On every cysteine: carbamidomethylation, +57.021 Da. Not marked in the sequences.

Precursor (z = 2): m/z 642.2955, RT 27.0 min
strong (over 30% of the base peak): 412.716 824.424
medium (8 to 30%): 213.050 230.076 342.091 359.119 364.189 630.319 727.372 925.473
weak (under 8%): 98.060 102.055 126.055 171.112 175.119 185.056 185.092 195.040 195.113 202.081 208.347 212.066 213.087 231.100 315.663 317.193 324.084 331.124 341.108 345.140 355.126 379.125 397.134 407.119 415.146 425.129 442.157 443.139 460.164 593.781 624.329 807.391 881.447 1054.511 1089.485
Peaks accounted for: 175.12 y1, 317.19 y3, 630.32 y6, 315.66 y6^2, 727.37 y7, 364.19 y7^2, 824.42 y8, 412.72 y8^2, 925.47 y9, 1054.51 y10, 230.08 b2, 359.12 b3, 460.16 b4, 807.39 y8-17, 212.07 b2-18, 213.05 b2-17, 341.11 b3-18, 342.09 b3-17, 442.16 b4-18, 443.14 b4-17, 202.08 a2, 331.12 a3, 185.09 int PS, 195.11 int PP, 345.14 int NET, 102.06 Imm-E
Assignment: DNETPPPSEAAR (99%)
Theoretical neutral mass: 1282.5790 Da
Precursor mass error: -2.0 ppm
Matched intensity: 89%
Cleavages seen: 7 of 11
Precursor neutral mass: 1282.576 Da
Residues whose order the peaks leave open: D1-N2, P7-E9

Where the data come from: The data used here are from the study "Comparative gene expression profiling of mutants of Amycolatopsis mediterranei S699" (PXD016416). Derived from Amycolatopsis mediterranei S699. Sample details: material: cells. Peptides were generated by digestion with trypsin. The mass spectrometer used for acquisition was Q Exactive.